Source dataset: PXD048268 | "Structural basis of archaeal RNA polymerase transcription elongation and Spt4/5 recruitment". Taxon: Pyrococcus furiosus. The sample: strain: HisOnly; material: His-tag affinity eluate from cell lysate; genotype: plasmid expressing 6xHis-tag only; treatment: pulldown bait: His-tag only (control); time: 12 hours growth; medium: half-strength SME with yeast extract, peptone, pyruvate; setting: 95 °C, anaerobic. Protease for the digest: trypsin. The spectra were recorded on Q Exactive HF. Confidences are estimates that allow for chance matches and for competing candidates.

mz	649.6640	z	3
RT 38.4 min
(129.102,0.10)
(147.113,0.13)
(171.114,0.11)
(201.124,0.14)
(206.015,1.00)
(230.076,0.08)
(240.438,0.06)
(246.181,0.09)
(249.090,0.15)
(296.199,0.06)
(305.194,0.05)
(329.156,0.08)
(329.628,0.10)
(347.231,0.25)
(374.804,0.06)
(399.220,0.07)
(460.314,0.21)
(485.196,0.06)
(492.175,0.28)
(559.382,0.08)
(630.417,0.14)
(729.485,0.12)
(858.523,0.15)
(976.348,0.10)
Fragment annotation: 147.11: y1 +K, 246.18: y2 +V, 347.23: y3 +T, 460.31: y4 +I, 559.38: y5 +V, 630.42: y6 +A, 729.49: y7 +V, 858.52: y8 +E, 249.09: b2 +TM(ox), 492.18: b4 +EN, 129.10: y1-H2O, 171.11: internal VA, 201.12: internal TV, 230.08: internal DN, 485.20: internal PSADN
Sequence: TM(ox)ENPSADNIEVAVITVK, probability 99%
Modified residues: oxidation on M2
Theoretical neutral mass: 1945.9667 Da
Error: +1.8 ppm
Backbone bonds with an ion: 10 of 17
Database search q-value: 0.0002
Taxon: Pyrococcus furiosus
Precursor neutral mass: 1945.970 Da
Order not fixed by the main ion series: T1-M2, E3-N4, P5-I10